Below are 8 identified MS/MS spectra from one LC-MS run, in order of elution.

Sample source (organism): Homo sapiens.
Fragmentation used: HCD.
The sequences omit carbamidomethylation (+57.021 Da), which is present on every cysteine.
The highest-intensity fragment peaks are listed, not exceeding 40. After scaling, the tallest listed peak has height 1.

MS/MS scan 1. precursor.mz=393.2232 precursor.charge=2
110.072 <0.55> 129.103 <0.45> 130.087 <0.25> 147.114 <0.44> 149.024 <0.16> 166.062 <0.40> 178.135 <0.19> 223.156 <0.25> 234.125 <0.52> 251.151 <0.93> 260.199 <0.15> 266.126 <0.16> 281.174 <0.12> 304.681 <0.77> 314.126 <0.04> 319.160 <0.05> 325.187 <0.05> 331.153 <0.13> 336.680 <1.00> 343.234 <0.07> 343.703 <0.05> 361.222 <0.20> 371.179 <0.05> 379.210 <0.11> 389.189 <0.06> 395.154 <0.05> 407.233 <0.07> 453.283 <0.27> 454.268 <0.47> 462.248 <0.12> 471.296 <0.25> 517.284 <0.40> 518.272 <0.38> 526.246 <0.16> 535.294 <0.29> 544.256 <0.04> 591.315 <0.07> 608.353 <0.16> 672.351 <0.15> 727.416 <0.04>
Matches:
- LHQM(+15.99)LK (99%)
Fragment matches: 110.072 -> immonium H | 129.103 -> y1-H2O | 130.087 -> y1-NH3 | 147.114 -> y1 | 223.156 -> a2 | 251.151 -> b2 | 260.199 -> y2 | 266.126 -> int. HQ | 304.681 -> y5-CH4SO++ | 336.680 -> y5++ | 343.234 -> y3-CH4SO | 361.222 -> p-CH4SO++ | 379.210 -> b3 | 389.189 -> int. QM(+15.99)L | 407.233 -> y3 | 462.248 -> b4-CH4SO | 471.296 -> y4-CH4SO | 517.284 -> y4-H2O | 518.272 -> y4-NH3 | 526.246 -> b4 | 535.294 -> y4 | 608.353 -> y5-CH4SO | 672.351 -> y5

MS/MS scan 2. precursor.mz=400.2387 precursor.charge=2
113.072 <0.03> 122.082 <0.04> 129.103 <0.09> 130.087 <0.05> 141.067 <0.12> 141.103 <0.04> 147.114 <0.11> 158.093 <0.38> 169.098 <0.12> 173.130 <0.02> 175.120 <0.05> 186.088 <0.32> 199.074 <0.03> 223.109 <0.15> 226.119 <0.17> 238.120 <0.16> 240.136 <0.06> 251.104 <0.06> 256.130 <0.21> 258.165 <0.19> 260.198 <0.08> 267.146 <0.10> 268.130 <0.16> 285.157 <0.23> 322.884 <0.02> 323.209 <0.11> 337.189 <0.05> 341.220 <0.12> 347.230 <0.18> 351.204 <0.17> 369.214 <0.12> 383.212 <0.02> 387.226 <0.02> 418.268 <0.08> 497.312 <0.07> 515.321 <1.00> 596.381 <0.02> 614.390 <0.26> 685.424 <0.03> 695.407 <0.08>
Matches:
- NAVPASIK (99%)
Fragment matches: 129.103 -> y1-H2O | 130.087 -> y1-NH3 | 141.103 -> int. PA-CO | 147.114 -> y1 | 158.093 -> a2 | 169.098 -> int. PA | 186.088 -> b2 | 238.120 -> int. PAS-H2O | 256.130 -> int. PAS | 258.165 -> y5++ | 260.198 -> y2 | 267.146 -> b3-H2O | 268.130 -> b3-NH3 | 285.157 -> b3 | 347.230 -> y3 | 369.214 -> int. PASI | 418.268 -> y4 | 497.312 -> y5-H2O | 515.321 -> y5 | 596.381 -> y6-H2O | 614.390 -> y6 | 685.424 -> y7

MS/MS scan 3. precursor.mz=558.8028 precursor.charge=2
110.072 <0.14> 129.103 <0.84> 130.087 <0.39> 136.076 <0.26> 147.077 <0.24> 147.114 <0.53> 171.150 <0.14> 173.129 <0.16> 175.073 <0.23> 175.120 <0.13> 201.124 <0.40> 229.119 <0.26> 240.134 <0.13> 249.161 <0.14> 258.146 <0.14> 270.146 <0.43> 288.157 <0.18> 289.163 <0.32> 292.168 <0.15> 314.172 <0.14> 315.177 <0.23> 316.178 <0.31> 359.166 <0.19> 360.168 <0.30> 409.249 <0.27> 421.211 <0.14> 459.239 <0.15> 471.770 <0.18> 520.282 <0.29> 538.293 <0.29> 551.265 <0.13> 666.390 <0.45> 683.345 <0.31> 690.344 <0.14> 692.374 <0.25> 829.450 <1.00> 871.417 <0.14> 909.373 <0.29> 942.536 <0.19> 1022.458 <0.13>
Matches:
- SSIYKEYVK (99%)
Fragment matches: 129.103 -> y1-H2O | 130.087 -> y1-NH3 | 136.076 -> immonium Y | 147.077 -> a2 | 147.114 -> y1 | 173.129 -> int. SI-CO | 175.073 -> b2 | 201.124 -> int. SI | 240.134 -> int. KE-H2O | 258.146 -> int. KE | 270.146 -> b3-H2O | 288.157 -> b3 | 292.168 -> int. YK | 409.249 -> y3 | 421.211 -> int. YKE | 471.770 -> y7++ | 520.282 -> y4-H2O | 538.293 -> y4 | 666.390 -> y5 | 690.344 -> b6-H2O | 829.450 -> y6 | 871.417 -> b7 | 942.536 -> y7

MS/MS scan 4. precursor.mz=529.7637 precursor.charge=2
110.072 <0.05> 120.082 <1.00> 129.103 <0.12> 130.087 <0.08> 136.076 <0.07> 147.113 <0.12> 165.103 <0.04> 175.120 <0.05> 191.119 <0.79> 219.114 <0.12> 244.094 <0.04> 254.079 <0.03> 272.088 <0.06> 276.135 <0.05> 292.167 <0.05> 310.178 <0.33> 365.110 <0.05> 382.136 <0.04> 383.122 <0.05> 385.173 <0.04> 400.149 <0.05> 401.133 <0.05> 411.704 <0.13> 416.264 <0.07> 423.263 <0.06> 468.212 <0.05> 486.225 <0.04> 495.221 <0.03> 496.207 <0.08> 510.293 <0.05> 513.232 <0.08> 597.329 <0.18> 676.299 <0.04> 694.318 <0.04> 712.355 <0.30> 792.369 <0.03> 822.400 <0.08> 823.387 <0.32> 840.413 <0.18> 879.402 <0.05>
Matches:
- AFQN(+0.98)SSIYK (99%)
Fragment matches: 120.082 -> immonium F | 129.103 -> y1-H2O | 130.087 -> y1-NH3 | 136.076 -> immonium Y | 147.113 -> y1 | 191.119 -> a2 | 219.114 -> b2 | 244.094 -> int. QN(+0.98) | 276.135 -> int. FQ | 292.167 -> y2-H2O | 310.178 -> y2 | 411.704 -> y7-H2O++ | 423.263 -> y3 | 510.293 -> y4 | 597.329 -> y5 | 712.355 -> y6 | 822.400 -> y7-H2O | 823.387 -> y7-NH3 | 840.413 -> y7

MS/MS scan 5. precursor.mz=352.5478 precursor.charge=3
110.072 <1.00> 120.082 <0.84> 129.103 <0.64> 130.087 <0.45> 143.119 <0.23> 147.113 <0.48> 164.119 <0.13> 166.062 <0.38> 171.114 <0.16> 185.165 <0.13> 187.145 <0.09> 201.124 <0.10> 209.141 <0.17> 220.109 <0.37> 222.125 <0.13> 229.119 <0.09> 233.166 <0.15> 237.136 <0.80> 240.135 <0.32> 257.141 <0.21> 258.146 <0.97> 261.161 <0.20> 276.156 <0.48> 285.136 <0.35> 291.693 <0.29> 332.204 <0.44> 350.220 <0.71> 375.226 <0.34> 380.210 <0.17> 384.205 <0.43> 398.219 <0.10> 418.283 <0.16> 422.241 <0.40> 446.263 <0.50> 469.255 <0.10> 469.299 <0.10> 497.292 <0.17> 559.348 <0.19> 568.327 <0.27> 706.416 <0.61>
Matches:
- LVHFLAVEK (99%)
Fragment matches: 110.072 -> immonium H | 120.082 -> immonium F | 129.103 -> y1-H2O | 130.087 -> y1-NH3 | 143.119 -> int. AV-CO | 147.113 -> y1 | 171.114 -> int. AV | 185.165 -> a2 | 201.124 -> int. VE-CO | 209.141 -> int. VH-CO | 229.119 -> int. VE | 233.166 -> int. FL-CO | 237.136 -> int. VH | 257.141 -> int. HF-CO | 258.146 -> y2-H2O | 261.161 -> int. FL | 276.156 -> y2 | 285.136 -> int. HF | 350.220 -> b3 | 375.226 -> y3 | 384.205 -> int. VHF | 398.219 -> int. HFL | 422.241 -> y7++ | 446.263 -> y4 | 469.255 -> int. HFLA | 497.292 -> b4 | 559.348 -> y5 | 706.416 -> y6

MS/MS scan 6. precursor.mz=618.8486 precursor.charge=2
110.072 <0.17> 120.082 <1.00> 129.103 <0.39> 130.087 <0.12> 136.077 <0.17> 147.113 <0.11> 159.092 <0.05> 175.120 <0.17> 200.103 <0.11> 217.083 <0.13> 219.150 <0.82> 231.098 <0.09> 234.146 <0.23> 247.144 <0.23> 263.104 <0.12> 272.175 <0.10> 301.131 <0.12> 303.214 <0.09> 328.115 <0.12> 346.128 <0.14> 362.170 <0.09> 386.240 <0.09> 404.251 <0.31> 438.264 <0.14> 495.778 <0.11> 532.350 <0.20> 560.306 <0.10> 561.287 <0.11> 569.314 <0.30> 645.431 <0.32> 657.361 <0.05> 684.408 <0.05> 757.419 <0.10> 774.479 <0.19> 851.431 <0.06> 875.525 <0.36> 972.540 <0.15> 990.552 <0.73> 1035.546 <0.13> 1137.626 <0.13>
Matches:
- VFDTELKGLSK (99%)
Fragment matches: 120.082 -> immonium F | 129.103 -> y1-H2O | 130.087 -> y1-NH3 | 147.113 -> y1 | 217.083 -> int. DT | 219.150 -> a2 | 231.098 -> int. TE | 234.146 -> y2 | 247.144 -> b2 | 263.104 -> int. FD | 328.115 -> int. DTE-H2O | 346.128 -> int. DTE | 362.170 -> b3 | 386.240 -> y4-H2O | 404.251 -> y4 | 438.264 -> y8++ | 495.778 -> y9++ | 532.350 -> y5 | 560.306 -> y10-H2O++ | 569.314 -> y10++ | 645.431 -> y6 | 774.479 -> y7 | 875.525 -> y8 | 972.540 -> y9-H2O | 990.552 -> y9 | 1137.626 -> y10

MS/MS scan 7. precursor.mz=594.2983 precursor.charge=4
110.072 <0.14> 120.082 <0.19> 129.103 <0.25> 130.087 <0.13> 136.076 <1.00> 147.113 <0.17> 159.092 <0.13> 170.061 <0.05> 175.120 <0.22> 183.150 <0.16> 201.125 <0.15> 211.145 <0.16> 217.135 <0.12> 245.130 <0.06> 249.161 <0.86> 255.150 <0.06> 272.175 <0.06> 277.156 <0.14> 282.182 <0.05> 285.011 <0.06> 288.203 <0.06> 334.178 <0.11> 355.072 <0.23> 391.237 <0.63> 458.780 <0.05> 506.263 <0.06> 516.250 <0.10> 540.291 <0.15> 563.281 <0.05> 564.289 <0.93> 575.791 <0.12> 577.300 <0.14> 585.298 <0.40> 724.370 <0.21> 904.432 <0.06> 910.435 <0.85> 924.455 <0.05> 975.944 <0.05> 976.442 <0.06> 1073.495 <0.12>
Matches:
- (+42.01)-LDSELMDITKLYGEFADPFK (90%)
Fragment matches: 120.082 -> immonium F | 129.103 -> y1-H2O | 130.087 -> y1-NH3 | 136.076 -> immonium Y | 147.113 -> y1 | 217.135 -> int. PF-CO | 245.130 -> int. PF | 277.156 -> y2-NH3 | 334.178 -> int. LYG | 391.237 -> y3 | 506.263 -> y4 | 577.300 -> y5 | 724.370 -> y6 | 910.435 -> y8 | 1073.495 -> y9

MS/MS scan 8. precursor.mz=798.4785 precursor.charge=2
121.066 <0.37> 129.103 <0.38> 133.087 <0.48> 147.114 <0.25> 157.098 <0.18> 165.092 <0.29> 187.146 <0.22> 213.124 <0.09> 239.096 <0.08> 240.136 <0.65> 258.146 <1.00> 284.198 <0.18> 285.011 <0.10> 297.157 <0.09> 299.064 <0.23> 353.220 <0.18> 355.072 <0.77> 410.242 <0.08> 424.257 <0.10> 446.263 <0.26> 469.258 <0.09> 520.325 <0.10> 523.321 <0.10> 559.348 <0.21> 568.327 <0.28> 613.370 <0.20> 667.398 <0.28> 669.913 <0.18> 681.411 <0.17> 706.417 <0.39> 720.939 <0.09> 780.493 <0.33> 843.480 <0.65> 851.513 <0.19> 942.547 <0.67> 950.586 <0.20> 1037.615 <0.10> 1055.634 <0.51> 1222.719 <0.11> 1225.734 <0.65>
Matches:
- GVTIGLLVHFLAVEK (90%)
Fragment matches: 129.103 -> a2 | 147.114 -> y1 | 157.098 -> b2 | 240.136 -> b3-H2O | 258.146 -> b3 | 284.198 -> int. IGL | 353.220 -> b4-H2O | 410.242 -> b5-H2O | 446.263 -> y4 | 469.258 -> int. HFLA | 523.321 -> b6-H2O | 559.348 -> y5 | 613.370 -> y11++ | 669.913 -> y12++ | 706.417 -> y6 | 843.480 -> y7 | 942.547 -> y8 | 1037.615 -> b10 | 1055.634 -> y9 | 1225.734 -> y11